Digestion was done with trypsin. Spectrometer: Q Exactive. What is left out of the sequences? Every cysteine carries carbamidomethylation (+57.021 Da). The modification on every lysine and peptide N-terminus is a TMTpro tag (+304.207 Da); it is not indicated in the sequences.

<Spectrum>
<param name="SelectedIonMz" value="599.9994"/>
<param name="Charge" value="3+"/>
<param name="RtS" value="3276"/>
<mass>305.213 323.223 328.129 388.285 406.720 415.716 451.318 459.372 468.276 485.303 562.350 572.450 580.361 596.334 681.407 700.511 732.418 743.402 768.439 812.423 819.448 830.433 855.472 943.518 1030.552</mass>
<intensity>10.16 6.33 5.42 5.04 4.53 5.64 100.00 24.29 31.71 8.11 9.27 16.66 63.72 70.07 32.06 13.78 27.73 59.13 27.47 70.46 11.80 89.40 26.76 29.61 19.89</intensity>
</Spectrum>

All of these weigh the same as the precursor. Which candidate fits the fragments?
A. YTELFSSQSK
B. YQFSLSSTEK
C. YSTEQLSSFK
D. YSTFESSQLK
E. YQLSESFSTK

Answer: B, YQFSLSSTEK. Matched b and y ions: 2 for A, 11 for B, 2 for C, 2 for D and 3 for E.

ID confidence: 0.99
Ion assignments: 305.213 whole tag | 451.318 y1+ | 468.276 b1+ | 562.350 y2-H2O+ | 580.361 y2+ | 596.334 b2+ | 681.407 y3+ | 743.402 b3+ | 768.439 y4+ | 812.423 b4-H2O+ | 830.433 b4+ | 855.472 y5+ | 943.518 b5+ | 1030.552 b6+